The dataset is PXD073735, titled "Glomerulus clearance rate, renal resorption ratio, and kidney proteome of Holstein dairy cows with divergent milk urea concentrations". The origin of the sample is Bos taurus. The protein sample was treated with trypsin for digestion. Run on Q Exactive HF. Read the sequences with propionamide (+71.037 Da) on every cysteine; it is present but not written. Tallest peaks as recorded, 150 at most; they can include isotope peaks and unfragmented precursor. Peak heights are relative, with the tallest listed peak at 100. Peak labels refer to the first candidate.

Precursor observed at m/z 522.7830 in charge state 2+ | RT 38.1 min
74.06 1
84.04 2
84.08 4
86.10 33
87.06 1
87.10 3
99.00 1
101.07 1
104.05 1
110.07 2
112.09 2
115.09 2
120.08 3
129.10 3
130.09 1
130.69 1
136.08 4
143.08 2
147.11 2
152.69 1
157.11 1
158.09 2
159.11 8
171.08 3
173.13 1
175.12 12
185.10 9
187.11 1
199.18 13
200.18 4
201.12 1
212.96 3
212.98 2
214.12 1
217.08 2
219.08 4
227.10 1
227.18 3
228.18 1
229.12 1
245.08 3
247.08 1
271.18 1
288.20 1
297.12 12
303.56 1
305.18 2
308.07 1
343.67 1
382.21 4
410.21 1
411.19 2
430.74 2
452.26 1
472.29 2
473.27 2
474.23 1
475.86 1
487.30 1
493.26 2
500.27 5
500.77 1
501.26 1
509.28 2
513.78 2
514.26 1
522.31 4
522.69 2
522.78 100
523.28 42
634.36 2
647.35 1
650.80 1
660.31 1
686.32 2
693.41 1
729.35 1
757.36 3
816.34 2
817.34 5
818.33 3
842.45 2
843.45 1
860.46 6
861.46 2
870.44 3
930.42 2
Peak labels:
* 175.12 = y1
* 288.20 = y2
* 487.30 = y4
* 634.36 = y5
* 382.21 = y6++
* 860.46 = y7
* 430.74 = y7++
* 185.10 = b1
* 411.19 = b3
* 686.32 = b5
* 343.67 = b5++
* 757.36 = b6
* 870.44 = b7
* 158.09 = y1-NH3
* 271.18 = y2-NH3
* 842.45 = y7-H2O
* 157.11 = a1
* 513.78 = prec-H2O++
* 514.26 = prec-NH3++
* 522.78 = prec++
* 227.10 = int(PE)
* 84.04 = imm(E-H2O)
* 86.10 = imm(L/I)
* 101.07 = imm(Q)
* 112.09 = imm(R-NH3)
* 120.08 = imm(F)
* 87.10 = imm(L/I) isotope
* 523.28 = prec++ isotope
* 843.45 = y7-H2O isotope
* 861.46 = y7 isotope
Candidates, best first:
1. [Formyl]-RPEFQALR 75%
2. anything else 25%